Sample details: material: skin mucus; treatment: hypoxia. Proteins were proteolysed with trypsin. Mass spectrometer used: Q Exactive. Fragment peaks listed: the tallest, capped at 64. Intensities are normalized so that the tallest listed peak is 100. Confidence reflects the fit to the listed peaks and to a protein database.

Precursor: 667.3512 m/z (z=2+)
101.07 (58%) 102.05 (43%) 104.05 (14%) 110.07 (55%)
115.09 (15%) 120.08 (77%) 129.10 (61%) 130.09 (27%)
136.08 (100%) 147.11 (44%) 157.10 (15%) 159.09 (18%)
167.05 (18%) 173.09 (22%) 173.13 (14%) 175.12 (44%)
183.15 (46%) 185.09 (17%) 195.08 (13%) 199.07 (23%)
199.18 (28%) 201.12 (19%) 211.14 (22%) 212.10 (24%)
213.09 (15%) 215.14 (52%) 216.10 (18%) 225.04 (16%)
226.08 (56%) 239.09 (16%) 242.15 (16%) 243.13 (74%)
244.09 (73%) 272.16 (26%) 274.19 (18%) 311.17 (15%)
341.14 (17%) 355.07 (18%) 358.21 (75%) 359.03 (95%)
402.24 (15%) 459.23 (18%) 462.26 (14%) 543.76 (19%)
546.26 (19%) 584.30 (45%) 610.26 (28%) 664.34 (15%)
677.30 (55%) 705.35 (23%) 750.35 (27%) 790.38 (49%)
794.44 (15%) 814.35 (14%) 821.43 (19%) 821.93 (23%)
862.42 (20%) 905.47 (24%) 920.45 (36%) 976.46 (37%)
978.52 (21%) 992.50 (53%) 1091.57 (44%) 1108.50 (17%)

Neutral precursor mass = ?
Multiplying (m/z − 1.00728) by 2 gives a neutral mass of 1332.688 Da.

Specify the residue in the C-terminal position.
R (arginine).

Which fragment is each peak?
[(101.07, "immonium Q"), (102.05, "immonium E"), (175.12, "y1"), (215.14, "a2"), (243.13, "b2"), (462.26, "y4"), (705.35, "y6"), (905.47, "y8"), (992.50, "y9"), (1091.57, "y10")]

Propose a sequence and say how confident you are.
#1 LEVSSLQDTVSR | very high

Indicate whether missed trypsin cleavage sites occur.
None present.

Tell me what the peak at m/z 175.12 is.
mz=175.12; ion=y1; description=the last residue (R), charge 1+

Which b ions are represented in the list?
b2.

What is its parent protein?
C-Jun-amino-terminal kinase-interacting protein 4-like (si:dkey-17m8.1, A0A671Y3P3), residues 408 to 419.